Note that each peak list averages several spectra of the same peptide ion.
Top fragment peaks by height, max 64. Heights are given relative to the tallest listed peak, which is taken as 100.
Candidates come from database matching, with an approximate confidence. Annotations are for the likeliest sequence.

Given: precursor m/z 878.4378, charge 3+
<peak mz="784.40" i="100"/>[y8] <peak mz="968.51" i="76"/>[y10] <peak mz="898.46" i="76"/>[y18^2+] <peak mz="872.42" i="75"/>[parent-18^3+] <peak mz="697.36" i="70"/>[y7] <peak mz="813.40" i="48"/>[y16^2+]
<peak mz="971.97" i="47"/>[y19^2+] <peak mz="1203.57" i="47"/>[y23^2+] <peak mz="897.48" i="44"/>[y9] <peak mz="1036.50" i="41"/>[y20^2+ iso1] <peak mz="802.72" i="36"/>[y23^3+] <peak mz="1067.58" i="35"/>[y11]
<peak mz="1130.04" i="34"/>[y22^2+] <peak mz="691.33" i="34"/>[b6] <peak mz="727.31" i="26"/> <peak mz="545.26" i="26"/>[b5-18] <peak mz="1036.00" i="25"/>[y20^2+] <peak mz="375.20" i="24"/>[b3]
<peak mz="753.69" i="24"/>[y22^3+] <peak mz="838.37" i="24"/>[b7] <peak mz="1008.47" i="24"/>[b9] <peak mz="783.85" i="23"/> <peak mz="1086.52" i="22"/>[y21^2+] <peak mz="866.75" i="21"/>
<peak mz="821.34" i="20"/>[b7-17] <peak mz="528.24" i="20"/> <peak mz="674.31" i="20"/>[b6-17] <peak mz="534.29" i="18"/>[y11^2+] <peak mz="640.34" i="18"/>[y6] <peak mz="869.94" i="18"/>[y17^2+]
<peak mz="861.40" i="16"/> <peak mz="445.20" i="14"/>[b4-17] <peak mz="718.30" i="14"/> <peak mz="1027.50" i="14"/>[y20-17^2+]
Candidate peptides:
1. QVFSTQM(ox)GLSDQDIVALSGGHTLGR (0.99)
PTMs: oxidation on M7
Chemical formula: C111H181N33O39S
Calculated mass: 2632.2915 Da
Order not shown by the fragments: Q1-V2, S10-I14, G20-R25

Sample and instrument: The sample derives from Zea mays. MS2 fragmentation method: CID.